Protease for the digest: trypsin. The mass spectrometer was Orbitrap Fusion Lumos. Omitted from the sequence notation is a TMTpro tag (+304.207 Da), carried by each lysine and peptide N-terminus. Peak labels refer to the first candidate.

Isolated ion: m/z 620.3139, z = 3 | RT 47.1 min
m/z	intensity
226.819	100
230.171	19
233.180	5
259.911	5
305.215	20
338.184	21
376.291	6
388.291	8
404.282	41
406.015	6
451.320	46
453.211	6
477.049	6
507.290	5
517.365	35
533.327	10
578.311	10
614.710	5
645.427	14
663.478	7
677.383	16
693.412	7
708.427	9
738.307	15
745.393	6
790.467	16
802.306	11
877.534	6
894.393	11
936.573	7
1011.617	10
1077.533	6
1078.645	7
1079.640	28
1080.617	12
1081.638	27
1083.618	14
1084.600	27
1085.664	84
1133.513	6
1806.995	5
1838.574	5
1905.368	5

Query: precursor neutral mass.
Using (m/z − 1.00728) × 3, the mass is 1857.920 Da.

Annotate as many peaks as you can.
y2+ = 338.184; y3+ = 453.211; y6+ = 802.306; b1+ = 404.282; b2+ = 517.365; b3+ = 645.427; y6-CH4SO+ = 738.307; y8-CH4SO+ = 894.393; a1+ = 376.291; intact tag = 305.215

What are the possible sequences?
VIQQQGVSM[Oxidation]DDYR, probability 99%

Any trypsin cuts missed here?
None were missed.